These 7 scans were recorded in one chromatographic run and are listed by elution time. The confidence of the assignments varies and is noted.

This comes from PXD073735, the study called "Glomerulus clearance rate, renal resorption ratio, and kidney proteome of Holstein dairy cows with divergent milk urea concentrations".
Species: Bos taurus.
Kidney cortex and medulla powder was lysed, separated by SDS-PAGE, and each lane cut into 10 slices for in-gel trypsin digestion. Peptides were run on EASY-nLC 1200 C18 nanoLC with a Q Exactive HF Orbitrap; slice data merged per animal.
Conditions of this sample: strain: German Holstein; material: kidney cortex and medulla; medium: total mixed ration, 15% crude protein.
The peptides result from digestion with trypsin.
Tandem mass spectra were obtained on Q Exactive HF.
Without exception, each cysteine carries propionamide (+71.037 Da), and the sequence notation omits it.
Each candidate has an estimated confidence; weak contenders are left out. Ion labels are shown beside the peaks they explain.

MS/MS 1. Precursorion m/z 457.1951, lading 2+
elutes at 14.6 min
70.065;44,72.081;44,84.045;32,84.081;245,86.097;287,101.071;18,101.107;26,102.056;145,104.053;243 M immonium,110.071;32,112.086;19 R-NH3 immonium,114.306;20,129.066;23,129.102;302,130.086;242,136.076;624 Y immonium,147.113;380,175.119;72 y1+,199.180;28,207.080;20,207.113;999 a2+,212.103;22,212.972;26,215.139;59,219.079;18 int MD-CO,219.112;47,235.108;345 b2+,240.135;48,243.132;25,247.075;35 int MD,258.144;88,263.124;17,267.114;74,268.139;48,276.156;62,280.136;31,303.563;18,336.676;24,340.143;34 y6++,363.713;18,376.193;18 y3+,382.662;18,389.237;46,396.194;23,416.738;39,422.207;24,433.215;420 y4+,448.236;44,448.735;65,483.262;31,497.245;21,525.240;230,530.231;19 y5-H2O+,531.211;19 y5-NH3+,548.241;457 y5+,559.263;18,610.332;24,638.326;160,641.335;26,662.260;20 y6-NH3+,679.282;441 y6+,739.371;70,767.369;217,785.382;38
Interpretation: AYMDGSNR - near certain, 99%
Modifications: none
Chemical formula: C36H56N12O14S
Calculated mass: 912.3760 Da
Explained intensity: 51%

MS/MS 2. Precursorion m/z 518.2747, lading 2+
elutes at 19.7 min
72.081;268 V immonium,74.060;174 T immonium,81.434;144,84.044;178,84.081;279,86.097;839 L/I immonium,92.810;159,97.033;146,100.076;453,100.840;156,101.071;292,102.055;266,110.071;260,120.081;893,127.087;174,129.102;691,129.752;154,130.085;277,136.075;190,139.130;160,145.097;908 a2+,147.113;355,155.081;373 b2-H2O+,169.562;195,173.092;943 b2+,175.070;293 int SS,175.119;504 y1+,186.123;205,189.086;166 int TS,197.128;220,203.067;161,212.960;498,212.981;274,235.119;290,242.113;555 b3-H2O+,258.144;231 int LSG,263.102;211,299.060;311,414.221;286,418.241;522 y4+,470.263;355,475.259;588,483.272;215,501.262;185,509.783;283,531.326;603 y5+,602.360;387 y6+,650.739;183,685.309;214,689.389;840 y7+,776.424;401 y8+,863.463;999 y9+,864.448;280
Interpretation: ATSSSALSGVR - near certain, 99%
Modifications: none
Chemical formula: C41H74N14O17
Calculated mass: 1034.5356 Da
Explained intensity: 47%

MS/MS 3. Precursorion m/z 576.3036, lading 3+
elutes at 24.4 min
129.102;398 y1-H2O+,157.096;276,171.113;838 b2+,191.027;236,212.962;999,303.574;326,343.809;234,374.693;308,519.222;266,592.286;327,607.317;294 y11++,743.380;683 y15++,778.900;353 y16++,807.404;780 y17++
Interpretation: LGAGGASPEKSPSAQELK - long shot, 30%; LGAGGASPEKSPSAQEIK - long shot, 30%
Leucine and isoleucine cannot be told apart here.

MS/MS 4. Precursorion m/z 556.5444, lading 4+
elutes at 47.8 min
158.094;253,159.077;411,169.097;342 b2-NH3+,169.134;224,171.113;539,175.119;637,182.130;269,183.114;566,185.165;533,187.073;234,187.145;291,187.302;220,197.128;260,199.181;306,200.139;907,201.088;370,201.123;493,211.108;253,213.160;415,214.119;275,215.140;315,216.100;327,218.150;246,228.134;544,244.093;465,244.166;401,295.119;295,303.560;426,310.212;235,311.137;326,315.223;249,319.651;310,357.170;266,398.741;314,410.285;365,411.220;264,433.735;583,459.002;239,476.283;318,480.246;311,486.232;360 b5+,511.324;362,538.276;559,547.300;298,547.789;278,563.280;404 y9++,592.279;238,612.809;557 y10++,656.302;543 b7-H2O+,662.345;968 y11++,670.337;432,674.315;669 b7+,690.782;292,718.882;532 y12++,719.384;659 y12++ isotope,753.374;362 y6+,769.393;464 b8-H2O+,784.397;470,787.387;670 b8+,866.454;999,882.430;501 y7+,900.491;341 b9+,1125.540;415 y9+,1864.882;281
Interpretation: KGGDQTSLLVVDKETDNIYK - very likely, 90%
Modifications: none
Chemical formula: C96H159N25O35
Calculated mass: 2222.1430 Da
Explained intensity: 30%

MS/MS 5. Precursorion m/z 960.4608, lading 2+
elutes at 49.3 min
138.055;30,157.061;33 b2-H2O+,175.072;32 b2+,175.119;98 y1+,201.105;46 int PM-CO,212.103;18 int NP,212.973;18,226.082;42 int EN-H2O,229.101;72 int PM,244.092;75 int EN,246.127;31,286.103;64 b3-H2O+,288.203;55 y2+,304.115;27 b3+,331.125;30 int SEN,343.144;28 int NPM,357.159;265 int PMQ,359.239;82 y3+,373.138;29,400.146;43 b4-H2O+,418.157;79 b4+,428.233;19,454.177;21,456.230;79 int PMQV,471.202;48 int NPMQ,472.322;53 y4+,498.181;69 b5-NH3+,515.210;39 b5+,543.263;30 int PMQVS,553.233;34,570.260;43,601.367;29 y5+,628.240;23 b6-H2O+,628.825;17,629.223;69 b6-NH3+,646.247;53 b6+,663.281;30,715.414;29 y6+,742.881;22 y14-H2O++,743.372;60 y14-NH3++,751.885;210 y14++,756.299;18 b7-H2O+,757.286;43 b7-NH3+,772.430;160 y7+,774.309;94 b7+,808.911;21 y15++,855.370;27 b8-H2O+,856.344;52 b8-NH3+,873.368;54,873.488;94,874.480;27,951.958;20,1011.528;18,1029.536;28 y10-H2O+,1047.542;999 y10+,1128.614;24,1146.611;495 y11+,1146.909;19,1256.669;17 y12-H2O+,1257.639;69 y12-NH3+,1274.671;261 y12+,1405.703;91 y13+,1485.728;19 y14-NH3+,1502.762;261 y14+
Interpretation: SSENPMQVSSTGNELAIR - near certain, 99%
Modifications: none
Chemical formula: C77H130N24O31S
Calculated mass: 1918.9055 Da
Explained intensity: 90%

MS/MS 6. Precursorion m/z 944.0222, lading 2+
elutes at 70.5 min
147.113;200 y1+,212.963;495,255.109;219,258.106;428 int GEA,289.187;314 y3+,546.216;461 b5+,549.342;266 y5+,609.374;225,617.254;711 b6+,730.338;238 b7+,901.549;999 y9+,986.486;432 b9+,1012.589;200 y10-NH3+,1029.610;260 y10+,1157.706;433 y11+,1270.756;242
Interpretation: (-17.03)-QTFGEAIKQPGVVFIAAK - very likely, 90%
Modifications: cyclisation to pyroglutamate on the N-terminus
Chemical formula: C89H139N21O24
Calculated mass: 1886.0302 Da
Explained intensity: 81%

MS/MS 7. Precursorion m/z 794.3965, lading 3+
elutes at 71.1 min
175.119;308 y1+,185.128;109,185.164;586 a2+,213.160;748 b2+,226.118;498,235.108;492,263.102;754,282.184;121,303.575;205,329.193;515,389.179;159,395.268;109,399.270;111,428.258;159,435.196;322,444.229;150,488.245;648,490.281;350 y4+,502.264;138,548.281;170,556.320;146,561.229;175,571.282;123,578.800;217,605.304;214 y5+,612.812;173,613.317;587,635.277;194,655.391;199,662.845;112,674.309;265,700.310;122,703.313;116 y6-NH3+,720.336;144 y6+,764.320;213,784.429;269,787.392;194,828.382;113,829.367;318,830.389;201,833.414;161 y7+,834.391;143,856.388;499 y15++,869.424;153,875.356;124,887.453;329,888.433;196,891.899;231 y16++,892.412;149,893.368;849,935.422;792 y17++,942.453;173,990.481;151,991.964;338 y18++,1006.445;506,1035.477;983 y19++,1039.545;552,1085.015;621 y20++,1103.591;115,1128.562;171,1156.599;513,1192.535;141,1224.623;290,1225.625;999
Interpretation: VLVSLSAGGRDESNYLDDALMR - near certain, 99%
Modifications: none
Chemical formula: C100H165N29O36S
Calculated mass: 2380.1693 Da
Explained intensity: 31%
Likely also present: GDPQYLLDSNSWIEEM(+15.99)PSER [z=3] - y4+ at 488.245 | b5+ at 561.229 | y5+ at 635.277 | b6+ at 674.309 | y6+ at 764.320 | b7+ at 787.392 | y7+ at 893.368 | y8+ at 1006.445 | y9+ at 1192.535